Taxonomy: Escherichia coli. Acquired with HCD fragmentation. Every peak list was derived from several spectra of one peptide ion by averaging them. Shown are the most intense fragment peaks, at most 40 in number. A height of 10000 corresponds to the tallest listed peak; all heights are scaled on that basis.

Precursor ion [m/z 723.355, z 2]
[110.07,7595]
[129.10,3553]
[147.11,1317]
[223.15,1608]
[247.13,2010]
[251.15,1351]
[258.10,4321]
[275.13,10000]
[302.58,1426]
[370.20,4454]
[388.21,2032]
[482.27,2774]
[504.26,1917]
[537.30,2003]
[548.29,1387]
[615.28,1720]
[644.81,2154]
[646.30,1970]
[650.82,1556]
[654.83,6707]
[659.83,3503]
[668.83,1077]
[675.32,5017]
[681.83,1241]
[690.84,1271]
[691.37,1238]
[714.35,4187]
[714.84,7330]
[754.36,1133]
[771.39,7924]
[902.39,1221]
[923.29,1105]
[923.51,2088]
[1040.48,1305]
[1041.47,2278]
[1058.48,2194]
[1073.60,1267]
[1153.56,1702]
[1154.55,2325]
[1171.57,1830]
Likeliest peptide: HHITADGYYRGR
How sure: almost certain
PTMs: none; Chemical formula: C63H92N22O18; Calculated mass: 1444.6960 Da; Explained intensity: 61%; Bond coverage: 5 of 11; Source protein: Large ribosomal subunit protein bL32 (rpmF, P0A7N4); Protein positions: 41-52; Taxon: Escherichia coli; Order not shown by the fragments: T4-D6, G7-Y9, R10-R12
Assigned peaks: 110.07: H immonium, 223.15: int. HI-CO, 247.13: a2, 251.15: int. HI, 275.13: b2, 370.20: b3-H2O, 388.21: b3, 646.30: y11-NH3(2+), 654.83: y11(2+), 675.32: b6, 714.84: p-NH3(2+), 754.36: y6-NH3, 771.39: y6, 1041.47: y9-NH3, 1058.48: b9, 1153.56: y10-H2O, 1154.55: y10-NH3, 1171.57: y10